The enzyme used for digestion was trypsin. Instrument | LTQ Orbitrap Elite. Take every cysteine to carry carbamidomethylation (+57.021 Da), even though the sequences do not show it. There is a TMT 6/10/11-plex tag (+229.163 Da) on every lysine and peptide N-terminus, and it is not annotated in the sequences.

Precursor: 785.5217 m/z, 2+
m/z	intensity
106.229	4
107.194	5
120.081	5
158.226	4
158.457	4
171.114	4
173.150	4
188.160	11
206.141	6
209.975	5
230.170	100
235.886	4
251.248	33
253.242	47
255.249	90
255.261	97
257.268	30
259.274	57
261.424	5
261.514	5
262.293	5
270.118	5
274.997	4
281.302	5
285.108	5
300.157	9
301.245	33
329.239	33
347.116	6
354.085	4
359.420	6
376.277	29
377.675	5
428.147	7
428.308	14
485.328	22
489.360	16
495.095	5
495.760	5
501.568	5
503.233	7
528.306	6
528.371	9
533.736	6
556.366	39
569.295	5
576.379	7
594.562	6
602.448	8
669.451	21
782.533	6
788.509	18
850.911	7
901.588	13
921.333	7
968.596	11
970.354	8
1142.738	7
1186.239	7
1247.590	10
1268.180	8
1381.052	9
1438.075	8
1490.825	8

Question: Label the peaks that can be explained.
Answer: 376.277 y1 +K | 489.360 y2 +L | 602.448 y3 +L | 788.509 y5 +GE | 901.588 y6 +I | 1142.738 y9 +GAI | 329.239 b1 +V | 428.308 b2 +V | 485.328 b3 +G | 556.366 b4 +A | 669.451 b5 +I | 782.533 b6 +I | 968.596 b8 +GE | 301.245 a1 | 528.371 a4 | 300.157 internal-IGE | 230.170 intact tag

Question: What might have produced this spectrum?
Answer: VVGAIIGELLK
Estimated confidence: 99%

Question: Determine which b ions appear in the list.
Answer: b1, b2, b3, b4, b5, b6 and b8.